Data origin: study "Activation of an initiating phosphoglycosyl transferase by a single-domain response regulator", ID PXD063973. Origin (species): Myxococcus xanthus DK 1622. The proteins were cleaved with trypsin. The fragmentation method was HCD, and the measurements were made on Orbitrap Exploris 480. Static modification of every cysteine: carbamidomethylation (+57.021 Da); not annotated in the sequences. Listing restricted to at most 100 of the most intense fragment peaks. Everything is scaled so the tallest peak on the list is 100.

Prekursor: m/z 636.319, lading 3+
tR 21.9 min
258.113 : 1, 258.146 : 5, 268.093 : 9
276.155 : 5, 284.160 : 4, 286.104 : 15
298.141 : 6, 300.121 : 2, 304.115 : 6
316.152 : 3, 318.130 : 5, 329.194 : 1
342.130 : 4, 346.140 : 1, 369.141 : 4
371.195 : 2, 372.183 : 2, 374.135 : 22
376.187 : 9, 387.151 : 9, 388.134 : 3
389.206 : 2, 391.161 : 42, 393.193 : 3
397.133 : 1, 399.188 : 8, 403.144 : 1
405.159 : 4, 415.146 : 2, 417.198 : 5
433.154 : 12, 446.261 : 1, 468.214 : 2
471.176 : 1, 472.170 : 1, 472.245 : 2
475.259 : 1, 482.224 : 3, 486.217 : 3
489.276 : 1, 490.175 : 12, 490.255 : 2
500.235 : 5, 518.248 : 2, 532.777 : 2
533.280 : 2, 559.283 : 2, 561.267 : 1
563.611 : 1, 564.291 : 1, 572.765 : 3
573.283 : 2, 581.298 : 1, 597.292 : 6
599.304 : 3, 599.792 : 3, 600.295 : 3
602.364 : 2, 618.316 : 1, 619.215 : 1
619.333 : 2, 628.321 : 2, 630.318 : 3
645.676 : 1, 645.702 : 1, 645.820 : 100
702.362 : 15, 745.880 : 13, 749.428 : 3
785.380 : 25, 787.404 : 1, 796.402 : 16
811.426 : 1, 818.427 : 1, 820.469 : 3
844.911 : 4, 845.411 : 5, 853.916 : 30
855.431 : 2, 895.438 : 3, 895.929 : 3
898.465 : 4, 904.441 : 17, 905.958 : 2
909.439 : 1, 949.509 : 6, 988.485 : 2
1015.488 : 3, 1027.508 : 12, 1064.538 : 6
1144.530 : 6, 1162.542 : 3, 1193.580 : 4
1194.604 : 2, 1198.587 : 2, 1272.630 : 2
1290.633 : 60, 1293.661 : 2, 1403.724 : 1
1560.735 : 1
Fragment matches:
y2 276.155
y4 446.261
y5 602.364
y6 749.428
y7 820.469
y8 949.509
y8++ 475.259
y9 1064.538
y9++ 532.777
y10 1193.580
y10++ 597.292
y11 1290.633
y11++ 645.820
y12 1403.724
y12++ 702.362
y13++ 745.880
y14++ 796.402
y15++ 853.916
y16++ 904.441
b3 316.152
b4 417.198
y2-H2O 258.146
y11-H2O 1272.630
y14-H2O++ 787.404
y15-H2O++ 844.911
y15-NH3++ 845.411
y16-H2O++ 895.438
y16-NH3++ 895.929
b3-H2O 298.141
b4-H2O 399.188
b5-H2O 486.217
b6-H2O 599.304
a4 389.206
parent-H2O+++ 630.318
internal DTS-H2O 286.104
internal TDT-H2O 300.121
internal DTS 304.115
internal TDT 318.130
internal PED 342.130
internal TDTS 405.159
y9++ iso1 533.280
Sequences that fit:
#1 VTDTSIPEDEAFRAVEK (prob. 99%)
Modified residues: none | Calculated monoisotopic mass: 1905.9320 Da | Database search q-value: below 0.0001 | Protein match: Deoxyhypusine synthase family protein (MXAN_1678, Q1DBP3) | Residues: 115-131